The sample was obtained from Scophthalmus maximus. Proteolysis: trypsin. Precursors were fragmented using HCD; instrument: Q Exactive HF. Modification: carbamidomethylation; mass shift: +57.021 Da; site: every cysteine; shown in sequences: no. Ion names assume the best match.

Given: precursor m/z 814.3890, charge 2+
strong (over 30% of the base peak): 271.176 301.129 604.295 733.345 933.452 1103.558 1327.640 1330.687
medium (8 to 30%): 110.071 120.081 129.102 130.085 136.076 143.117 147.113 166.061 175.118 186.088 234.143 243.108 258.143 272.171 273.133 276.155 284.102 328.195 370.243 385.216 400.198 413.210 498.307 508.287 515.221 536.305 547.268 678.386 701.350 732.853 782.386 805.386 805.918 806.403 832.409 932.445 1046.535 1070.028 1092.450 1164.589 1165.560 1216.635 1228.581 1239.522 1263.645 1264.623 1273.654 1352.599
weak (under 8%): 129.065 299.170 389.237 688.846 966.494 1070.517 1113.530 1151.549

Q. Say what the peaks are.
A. 110.071 -> immonium H | 120.081 -> immonium F | 129.102 -> y1-H2O | 130.085 -> y1-NH3 | 136.076 -> immonium Y | 147.113 -> y1 | 258.143 -> y2-H2O | 273.133 -> a2 | 276.155 -> y2 | 301.129 -> b2 | 389.237 -> y3 | 400.198 -> b3 | 515.221 -> b4 | 536.305 -> y4 | 732.853 -> y12++ | 782.386 -> prec-CH4SO++ | 805.386 -> prec-H2O++ | 1092.450 -> b9 | 1113.530 -> y9 | 1228.581 -> y10 | 1239.522 -> b10 | 1263.645 -> y11-CH4SO | 1327.640 -> y11 | 1352.599 -> b11

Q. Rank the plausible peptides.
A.
* YHVDM[+15.9949]SLTEFIEK - 99%
Another precursor seems to contribute: GAGIGGLGITVEGPSESK (2+, m/z 814.93): 129.065 -> b2 | 186.088 -> b3 | 234.143 -> y2 | 299.170 -> b4 | 413.210 -> b6 | 547.268 -> y5 | 604.295 -> y6 | 933.452 -> y9 | 1046.535 -> y10 | 1103.558 -> y11 | 1216.635 -> y12 | 1273.654 -> y13 | 1330.687 -> y14